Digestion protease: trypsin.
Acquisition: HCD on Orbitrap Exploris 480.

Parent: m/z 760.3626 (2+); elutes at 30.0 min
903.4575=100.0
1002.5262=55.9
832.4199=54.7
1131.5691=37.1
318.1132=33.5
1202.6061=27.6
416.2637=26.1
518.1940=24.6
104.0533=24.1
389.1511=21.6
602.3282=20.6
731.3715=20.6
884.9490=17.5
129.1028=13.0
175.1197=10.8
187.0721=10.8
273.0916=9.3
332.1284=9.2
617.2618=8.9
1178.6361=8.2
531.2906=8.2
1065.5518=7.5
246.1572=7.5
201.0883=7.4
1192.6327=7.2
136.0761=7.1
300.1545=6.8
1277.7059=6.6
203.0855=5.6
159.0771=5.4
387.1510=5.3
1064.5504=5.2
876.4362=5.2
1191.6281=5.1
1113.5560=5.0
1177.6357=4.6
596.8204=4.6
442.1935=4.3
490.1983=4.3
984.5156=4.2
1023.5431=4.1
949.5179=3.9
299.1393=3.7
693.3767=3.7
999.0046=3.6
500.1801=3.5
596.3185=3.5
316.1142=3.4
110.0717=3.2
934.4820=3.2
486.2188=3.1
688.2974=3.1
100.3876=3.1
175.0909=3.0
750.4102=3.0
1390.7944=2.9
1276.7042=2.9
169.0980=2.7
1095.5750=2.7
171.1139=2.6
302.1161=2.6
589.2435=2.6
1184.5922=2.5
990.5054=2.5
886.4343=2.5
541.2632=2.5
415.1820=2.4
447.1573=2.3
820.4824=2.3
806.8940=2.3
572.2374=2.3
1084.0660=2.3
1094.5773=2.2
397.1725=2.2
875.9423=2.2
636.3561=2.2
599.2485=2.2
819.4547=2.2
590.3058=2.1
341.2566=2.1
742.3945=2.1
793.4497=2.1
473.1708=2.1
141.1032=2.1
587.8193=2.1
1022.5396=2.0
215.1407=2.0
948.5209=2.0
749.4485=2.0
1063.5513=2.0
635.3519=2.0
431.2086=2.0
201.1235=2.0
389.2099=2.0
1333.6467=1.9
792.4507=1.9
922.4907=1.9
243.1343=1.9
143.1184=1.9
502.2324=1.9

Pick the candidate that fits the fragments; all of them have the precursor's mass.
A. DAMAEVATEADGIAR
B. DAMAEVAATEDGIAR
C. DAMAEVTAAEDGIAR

The peptide is DAMAEVATEADGIAR (A). Matched fragment ions of the b and y series: 18 for A, 16 for B and 15 for C.

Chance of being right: 99%
Fragment matches: 104.0533 (imm. M), 143.1184 (VA-CO internal), 159.0771 (a2), 171.1139 (VA internal), 175.0909 (AM-CO internal), 175.1197 (y1), 187.0721 (b2), 201.0883 (AE internal), 203.0855 (AM internal), 246.1572 (y2), 300.1545 (AEV internal), 316.1142 (EAD internal), 318.1132 (b3), 332.1284 (MAE internal), 389.1511 (b4), 416.2637 (y4), 490.1983 (a5), 500.1801 (b5-H2O), 518.1940 (b5), 531.2906 (y5), 599.2485 (b6-H2O), 602.3282 (y6), 617.2618 (b6), 688.2974 (b7), 731.3715 (y7), 832.4199 (y8), 886.4343 (y9-NH3), 903.4575 (y9), 984.5156 (y10-H2O), 1002.5262 (y10), 1113.5560 (y11-H2O), 1131.5691 (y11), 1184.5922 (y12-H2O), 1202.6061 (y12), 1333.6467 (y13)
Likely also present: KLVIDEALSPIYR/2 at m/z 758.94, with 341.2566 (b3), 635.3519 (y5), 948.5209 (y8), 1063.5513 (y9)